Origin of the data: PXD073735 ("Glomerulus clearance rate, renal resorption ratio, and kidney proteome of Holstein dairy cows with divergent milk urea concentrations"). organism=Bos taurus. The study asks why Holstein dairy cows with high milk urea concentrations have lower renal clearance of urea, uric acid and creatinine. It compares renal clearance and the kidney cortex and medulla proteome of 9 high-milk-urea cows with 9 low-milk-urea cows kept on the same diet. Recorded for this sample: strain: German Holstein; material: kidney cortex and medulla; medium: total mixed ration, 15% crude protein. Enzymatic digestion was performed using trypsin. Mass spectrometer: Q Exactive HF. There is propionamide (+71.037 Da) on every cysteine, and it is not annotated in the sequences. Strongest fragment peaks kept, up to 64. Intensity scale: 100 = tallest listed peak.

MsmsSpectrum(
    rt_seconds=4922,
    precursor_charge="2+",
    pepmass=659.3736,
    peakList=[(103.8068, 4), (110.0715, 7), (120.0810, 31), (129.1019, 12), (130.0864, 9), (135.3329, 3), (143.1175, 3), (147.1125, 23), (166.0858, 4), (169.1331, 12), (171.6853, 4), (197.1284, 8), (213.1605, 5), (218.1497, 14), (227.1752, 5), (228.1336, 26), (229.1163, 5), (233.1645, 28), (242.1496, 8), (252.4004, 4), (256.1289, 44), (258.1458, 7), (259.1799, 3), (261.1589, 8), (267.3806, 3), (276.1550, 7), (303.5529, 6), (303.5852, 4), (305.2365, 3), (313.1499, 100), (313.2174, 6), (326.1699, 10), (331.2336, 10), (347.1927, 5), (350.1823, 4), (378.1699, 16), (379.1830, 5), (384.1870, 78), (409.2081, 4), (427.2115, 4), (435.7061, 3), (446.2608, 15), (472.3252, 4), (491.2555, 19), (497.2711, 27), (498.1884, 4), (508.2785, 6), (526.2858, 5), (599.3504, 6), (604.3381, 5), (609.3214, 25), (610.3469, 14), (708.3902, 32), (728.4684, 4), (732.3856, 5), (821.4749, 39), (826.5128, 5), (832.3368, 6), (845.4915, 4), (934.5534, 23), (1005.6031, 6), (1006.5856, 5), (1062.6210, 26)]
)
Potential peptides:
* [+27.9949]-GAVGALLVYDIAK - probable, 90%
PTMs: formylation on the N-terminus
Chemical formula: C61H100N14O18
Precursor mass error: -1.0 ppm
Backbone bonds with an ion: 10 of 12
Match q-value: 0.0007
Measured neutral mass: 1316.733 Da
Residues the ladder does not order: G1-V3
Assigned peaks:
b4+ 313.1499
b5+ 384.1870
b3+ 256.1289
y7+ 821.4749
y6+ 708.3902
b6+ 497.2711
y10+ 1062.6210
a3+ 228.1336
y5+ 609.3214
y1+ 147.1125
y8+ 934.5534
y4+ 446.2608
y2+ 218.1497
y1-H2O+ 129.1019
y3+ 331.2336
y1-NH3+ 130.0864
GAL internal 242.1496
y9+ 1005.6031
LV internal 213.1605
DI internal 229.1163
LL internal 227.1752